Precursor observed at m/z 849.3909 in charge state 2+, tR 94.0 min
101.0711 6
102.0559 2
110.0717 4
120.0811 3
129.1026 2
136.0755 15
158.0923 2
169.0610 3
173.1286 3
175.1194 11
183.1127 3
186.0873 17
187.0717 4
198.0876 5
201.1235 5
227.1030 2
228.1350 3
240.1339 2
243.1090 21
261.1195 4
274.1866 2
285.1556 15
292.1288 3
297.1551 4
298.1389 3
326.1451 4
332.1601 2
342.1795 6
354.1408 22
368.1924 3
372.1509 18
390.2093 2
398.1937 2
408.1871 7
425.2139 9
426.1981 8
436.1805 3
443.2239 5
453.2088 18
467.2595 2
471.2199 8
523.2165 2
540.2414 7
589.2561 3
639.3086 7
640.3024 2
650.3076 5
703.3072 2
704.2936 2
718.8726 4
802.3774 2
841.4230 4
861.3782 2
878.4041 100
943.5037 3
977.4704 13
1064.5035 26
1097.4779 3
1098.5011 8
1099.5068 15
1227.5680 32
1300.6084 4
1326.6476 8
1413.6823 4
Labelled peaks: 101.0711 is immonium Q; 102.0559 is a_1; 136.0755 is immonium Y; 158.0923 is y_1-NH3; 169.0610 is b_2-H2O; 175.1194 is y_1; 186.0873 is internal GQ; 187.0717 is b_2; 228.1350 is internal QV; 243.1090 is internal GGQ; 274.1866 is y_2; 285.1556 is internal GQV; 342.1795 is internal GGQV; 354.1408 is b_4-H2O; 372.1509 is b_4; 443.2239 is a_5; 453.2088 is b_5-H2O; 471.2199 is b_5; 650.3076 is y_6; 703.3072 is b_7-H2O; 704.2936 is b_7-NH3; 802.3774 is b_8-H2O; 861.3782 is y_8-NH3; 878.4041 is y_8; 977.4704 is y_9; 1064.5035 is y_10; 1227.5680 is y_11; 1326.6476 is y_12
Proposed peptides:
  EGGQVYSVPMGGMMVR (99%)
PTMs: none
Elemental formula: C71H116N20O22S3
Calculated mass: 1696.7735 Da
Error: -3.7 ppm
Bonds covered: 9 of 15
Observed mass: 1696.767 Da

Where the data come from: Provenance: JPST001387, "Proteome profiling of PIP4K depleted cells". The biological material was derived from Homo sapiens. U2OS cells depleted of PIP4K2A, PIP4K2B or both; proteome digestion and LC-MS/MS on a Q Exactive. Recorded for this sample: strain: U2OS; material: cells. Proteolysis was carried out with trypsin. Acquisition instrument: Q Exactive.